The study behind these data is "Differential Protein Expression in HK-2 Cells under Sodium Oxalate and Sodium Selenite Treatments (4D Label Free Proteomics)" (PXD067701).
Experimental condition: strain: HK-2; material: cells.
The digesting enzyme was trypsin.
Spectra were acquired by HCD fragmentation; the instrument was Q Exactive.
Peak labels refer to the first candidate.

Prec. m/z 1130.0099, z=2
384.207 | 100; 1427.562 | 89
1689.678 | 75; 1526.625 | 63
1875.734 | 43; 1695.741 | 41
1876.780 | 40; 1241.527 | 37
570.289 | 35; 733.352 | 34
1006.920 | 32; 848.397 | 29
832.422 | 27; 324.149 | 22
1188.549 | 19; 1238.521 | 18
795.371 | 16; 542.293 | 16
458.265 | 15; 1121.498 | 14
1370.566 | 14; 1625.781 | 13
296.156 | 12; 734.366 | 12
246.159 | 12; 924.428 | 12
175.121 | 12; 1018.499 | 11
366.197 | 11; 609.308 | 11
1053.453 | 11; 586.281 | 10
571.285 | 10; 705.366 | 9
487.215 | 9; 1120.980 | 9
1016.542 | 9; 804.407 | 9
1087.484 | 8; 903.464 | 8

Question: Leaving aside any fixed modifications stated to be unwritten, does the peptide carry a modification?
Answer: None.

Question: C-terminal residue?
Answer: R = arginine.

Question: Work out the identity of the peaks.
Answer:
| m/z | ion |
|---|---|
| 175.121 | y1 |
| 246.159 | y2 |
| 609.308 | y5 |
| 795.371 | y7 |
| 924.428 | y8 |
| 1053.453 | y9 |
| 1241.527 | y11 |
| 1370.566 | y12 |
| 1427.562 | y13 |
| 1006.920 | y17^2 |
| 384.207 | b3 |
| 570.289 | b4 |
| 733.352 | b5 |
| 832.422 | b6 |
| 1018.499 | b8 |
| 366.197 | b3-H2O |
| 1188.549 | b10-H2O |
| 542.293 | a4 |
| 1120.980 | p-H2O^2 |
| 1121.498 | p-NH3^2 |
| 296.156 | internal-HW-CO |
| 324.149 | internal-HW |
| 487.215 | internal-HWY |
| 586.281 | internal-VHWY |

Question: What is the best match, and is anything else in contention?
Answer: FVHWYVGEGMEEGEFSEAR (prob. 99%)

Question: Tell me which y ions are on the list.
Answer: y1, y2, y5, y7, y8, y9, y11, y12, y13 and y17.